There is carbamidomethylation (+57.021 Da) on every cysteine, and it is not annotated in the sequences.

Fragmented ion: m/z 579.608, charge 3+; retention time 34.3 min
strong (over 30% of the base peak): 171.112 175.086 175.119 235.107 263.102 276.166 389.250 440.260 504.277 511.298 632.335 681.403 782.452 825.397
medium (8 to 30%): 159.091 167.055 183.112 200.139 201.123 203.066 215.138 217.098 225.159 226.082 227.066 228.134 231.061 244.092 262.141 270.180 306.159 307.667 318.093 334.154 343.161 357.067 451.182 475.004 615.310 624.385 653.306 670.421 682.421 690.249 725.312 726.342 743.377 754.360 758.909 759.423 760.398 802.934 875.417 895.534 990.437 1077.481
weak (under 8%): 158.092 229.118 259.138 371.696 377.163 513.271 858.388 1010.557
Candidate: GLVQDFSDDQQDITR
P(correct): 99%
Lower-ranked matches: nothing close
Chemical formula: C72H113N21O29
Calculated monoisotopic mass: 1735.8013 Da
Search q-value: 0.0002
Observed mass: 1735.802 Da
Residues the ladder does not order: G1-L2, Q4-D5, S7-D8
Ions assigned: y1 = 175.119 | y2 = 276.166 | y3 = 389.250 | y4 = 504.277 | y5 = 632.335 | y6 = 760.398 | y7 = 875.417 | y9 = 1077.481 | b2 = 171.112 | b3 = 270.180 | b5 = 513.271 | y1-17 = 158.092 | y2-17 = 259.138 | y5-17 = 615.310 | y5-18^2 = 307.667 | y6-18^2 = 371.696 | y7-17 = 858.388 | y12-18^2 = 725.312 | internal-SDD = 318.093 | internal-VQD = 343.161

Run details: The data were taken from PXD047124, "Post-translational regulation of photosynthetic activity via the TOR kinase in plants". The sample analysed here came from Nicotiana benthamiana. Agroinfiltrated leaves; biotin-labelled proteins enriched on streptavidin beads, or GFP-fusions immunoprecipitated with anti-GFP nanobody beads; on-bead or S-trap trypsin digestion; C18 nanoLC, Q Exactive Plus positive mode, top-10 DDA. Proteolytic enzyme: trypsin. Note that fragmentation was by HCD.